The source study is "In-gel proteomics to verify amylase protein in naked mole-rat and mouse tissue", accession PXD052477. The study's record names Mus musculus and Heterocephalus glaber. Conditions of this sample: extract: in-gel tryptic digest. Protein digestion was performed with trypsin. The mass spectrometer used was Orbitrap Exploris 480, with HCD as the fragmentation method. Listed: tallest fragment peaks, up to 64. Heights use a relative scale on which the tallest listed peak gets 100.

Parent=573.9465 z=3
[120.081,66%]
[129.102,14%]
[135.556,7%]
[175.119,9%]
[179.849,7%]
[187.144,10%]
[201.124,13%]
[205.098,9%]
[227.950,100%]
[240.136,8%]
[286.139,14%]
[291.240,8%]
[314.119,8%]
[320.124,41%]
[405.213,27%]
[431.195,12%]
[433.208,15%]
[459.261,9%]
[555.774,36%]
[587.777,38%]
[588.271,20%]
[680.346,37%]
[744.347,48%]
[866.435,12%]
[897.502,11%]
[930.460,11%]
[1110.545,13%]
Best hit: FGDIIPM[Oxidation]SVPHM[Oxidation]TSR
How sure: firm, 99%
Modifications: oxidation on M7 and oxidation on M12
Elemental formula: C74H118N20O23S2
Precursor mass error: +3.3 ppm
Matched intensity: 62%
Bond coverage: 7 of 14
Order not fixed by the main ion series: F1-G2, P6-M7, S8-V9, P10-S14
What each peak is:
120.081 → imm(F)
744.347 → y6
320.124 → b3
587.777 → y10++
680.346 → y6-CH4SO
555.774 → y10-CH4SO++
405.213 → a4
433.208 → b4
286.139 → internal GDI
1110.545 → y10-CH4SO
431.195 → internal PM[Oxidation]SV
930.460 → y8
205.098 → b2
175.119 → y1